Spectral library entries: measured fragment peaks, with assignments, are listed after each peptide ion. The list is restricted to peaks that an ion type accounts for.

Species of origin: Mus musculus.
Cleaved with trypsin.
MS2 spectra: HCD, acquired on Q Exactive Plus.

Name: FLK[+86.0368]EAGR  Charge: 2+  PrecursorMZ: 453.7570
[101.071, 0.016] [AG-28 internal]
[112.087, 0.020] [imm(R-17)]
[120.081, 0.996] [imm(F)]
[129.066, 0.036] [AG internal]
[158.093, 0.078] [y_1-17]
[175.120, 0.181] [y_1]
[215.114, 0.051] [y_2-17]
[232.141, 0.049] [y_2]
[233.165, 0.463] [a_2]
[261.161, 0.044] [b_2]
[303.179, 0.291] [y_3]
[314.675, 0.026] [y_5-18^2]
[316.187, 0.053] [K[+86.0368]E-28 internal]
[323.680, 0.070] [y_5^2]
[326.174, 0.039] [K[+86.0368]E-18 internal]
[328.223, 0.027] [LK[+86.0368] internal]
[344.182, 0.049] [K[+86.0368]E internal]
[380.224, 0.033] [y_6^2]
[414.210, 0.074] [y_4-18]
[415.221, 0.064] [K[+86.0368]EA internal]
[432.221, 0.505] [y_4]
[475.293, 0.040] [b_3]
[628.343, 0.094] [y_5-18]
[646.354, 1.000] [y_5]
[741.424, 0.025] [y_6-18]
[759.439, 0.271] [y_6]
Match confidence: 0.90

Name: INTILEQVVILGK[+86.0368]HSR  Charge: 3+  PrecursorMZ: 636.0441
[101.071, 0.146] [imm(Q)]
[110.071, 0.084] [imm(H)]
[175.119, 0.211] [y_1]
[187.145, 0.256] [TI-28 internal]
[188.103, 0.071] [NT-28 internal]
[198.088, 0.100] [NT-18 internal]
[199.180, 0.074] [IL-28 internal]
[200.139, 0.193] [a_2]
[211.108, 0.157] [b_2-17]
[215.139, 0.307] [TI internal]
[216.098, 0.159] [NT internal]
[227.176, 0.074] [IL internal]
[228.135, 0.525] [b_2]
[240.099, 0.085] [EQ-18 internal]
[243.135, 0.216] [LE internal]
[258.109, 0.199] [EQ internal]
[262.151, 0.125] [y_2]
[311.172, 0.368] [b_3-18]
[329.183, 0.337] [b_3]
[339.167, 0.073] [EQV-18 internal]
[357.179, 0.100] [EQV internal]
[371.192, 0.242] [LEQ internal]
[399.211, 0.180] [y_3]
[424.258, 0.112] [b_4-18]
[425.245, 0.075] [b_4-17]
[442.268, 0.101] [b_4]
[470.263, 0.160] [LEQV internal]
[484.280, 0.066] [ILEQ internal]
[498.310, 0.063] [y_8^2]
[538.331, 0.067] [b_5-17]
[603.360, 0.063] [y_10-17^2]
[613.345, 0.098] [y_4]
[653.344, 0.088] [y_5-17]
[670.367, 0.841] [y_5]
[676.392, 0.098] [y_11^2]
[684.392, 0.082] [b_6]
[765.444, 0.070] [y_6-18]
[783.451, 0.850] [y_6]
[879.512, 0.079] [y_7-17]
[896.535, 0.942] [y_7]
[995.603, 1.000] [y_8]
[1094.672, 0.388] [y_9]
[1205.714, 0.089] [y_10-17]
[1222.730, 0.258] [y_10]
[1351.776, 0.209] [y_11]
[1464.865, 0.128] [y_12]
Match confidence: 0.90